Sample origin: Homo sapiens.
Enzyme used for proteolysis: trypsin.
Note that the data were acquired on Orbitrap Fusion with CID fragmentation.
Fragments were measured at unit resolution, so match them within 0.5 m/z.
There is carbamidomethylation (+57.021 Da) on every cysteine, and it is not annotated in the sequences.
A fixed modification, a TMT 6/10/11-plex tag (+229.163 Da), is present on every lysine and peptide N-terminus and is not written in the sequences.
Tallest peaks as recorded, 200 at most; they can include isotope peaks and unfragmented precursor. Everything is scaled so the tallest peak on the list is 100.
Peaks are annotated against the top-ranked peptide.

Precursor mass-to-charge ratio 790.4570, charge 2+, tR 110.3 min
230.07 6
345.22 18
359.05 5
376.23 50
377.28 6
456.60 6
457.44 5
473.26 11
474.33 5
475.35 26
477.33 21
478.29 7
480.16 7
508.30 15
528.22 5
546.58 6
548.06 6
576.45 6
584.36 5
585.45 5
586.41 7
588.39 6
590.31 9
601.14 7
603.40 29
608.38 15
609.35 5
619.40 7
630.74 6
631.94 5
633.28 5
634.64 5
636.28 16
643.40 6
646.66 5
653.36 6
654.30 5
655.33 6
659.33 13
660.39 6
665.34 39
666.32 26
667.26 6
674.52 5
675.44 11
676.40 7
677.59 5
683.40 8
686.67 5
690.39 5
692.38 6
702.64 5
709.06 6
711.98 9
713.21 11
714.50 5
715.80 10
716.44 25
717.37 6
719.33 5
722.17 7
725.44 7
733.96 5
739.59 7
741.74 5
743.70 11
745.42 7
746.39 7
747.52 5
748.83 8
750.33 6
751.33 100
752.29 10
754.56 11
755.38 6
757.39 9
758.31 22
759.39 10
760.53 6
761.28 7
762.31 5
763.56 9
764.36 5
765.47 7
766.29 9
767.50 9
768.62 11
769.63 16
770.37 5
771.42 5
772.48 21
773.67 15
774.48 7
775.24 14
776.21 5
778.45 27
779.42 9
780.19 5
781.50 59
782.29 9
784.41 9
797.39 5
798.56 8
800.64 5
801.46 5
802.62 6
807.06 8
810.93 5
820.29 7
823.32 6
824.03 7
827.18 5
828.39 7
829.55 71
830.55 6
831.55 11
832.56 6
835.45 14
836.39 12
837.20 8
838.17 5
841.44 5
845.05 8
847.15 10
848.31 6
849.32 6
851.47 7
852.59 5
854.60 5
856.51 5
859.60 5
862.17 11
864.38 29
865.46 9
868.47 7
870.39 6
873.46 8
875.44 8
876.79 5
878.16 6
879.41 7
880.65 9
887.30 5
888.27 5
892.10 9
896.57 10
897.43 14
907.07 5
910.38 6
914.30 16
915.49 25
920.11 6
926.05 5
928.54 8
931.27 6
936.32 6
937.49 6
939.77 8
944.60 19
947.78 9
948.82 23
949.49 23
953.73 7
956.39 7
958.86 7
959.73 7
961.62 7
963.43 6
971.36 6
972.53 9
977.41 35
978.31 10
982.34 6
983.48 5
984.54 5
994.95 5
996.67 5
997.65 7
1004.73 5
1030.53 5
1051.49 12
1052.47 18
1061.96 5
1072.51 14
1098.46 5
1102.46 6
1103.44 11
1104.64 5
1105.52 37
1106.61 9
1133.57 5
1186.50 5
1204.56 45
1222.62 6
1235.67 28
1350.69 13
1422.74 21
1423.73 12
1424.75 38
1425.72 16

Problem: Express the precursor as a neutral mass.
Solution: Subtract 1.00728 from the m/z and multiply the result by 2: 1578.899 Da.

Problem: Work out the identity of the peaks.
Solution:
- b1, 345.22
- y1, 376.23
- y1 M+1, 377.28
- y2, 475.35
- b2, 508.30
- y3, 603.40
- a3, 608.38
- b3, 636.28
- y4, 716.44
- y4 M+1, 717.37
- b4, 751.33
- b4 M+1, 752.29
- p-H2O^2, 781.50
- y5, 829.55
- y5 M+1, 830.55
- b5, 864.38
- b5 M+1, 865.46
- y6, 944.60
- a6, 949.49
- b6, 977.41
- b6 M+1, 978.31
- y7, 1072.51
- b7, 1105.52
- b7 M+1, 1106.61
- b8, 1204.56
- y8, 1235.67

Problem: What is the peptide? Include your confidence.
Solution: DYQDLLQVK (99%)

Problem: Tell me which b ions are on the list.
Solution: b1, b2, b3, b4, b5, b6, b7 and b8.

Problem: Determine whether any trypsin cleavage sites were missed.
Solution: It has none.

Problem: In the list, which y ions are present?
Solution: y1, y2, y3, y4, y5, y6, y7 and y8.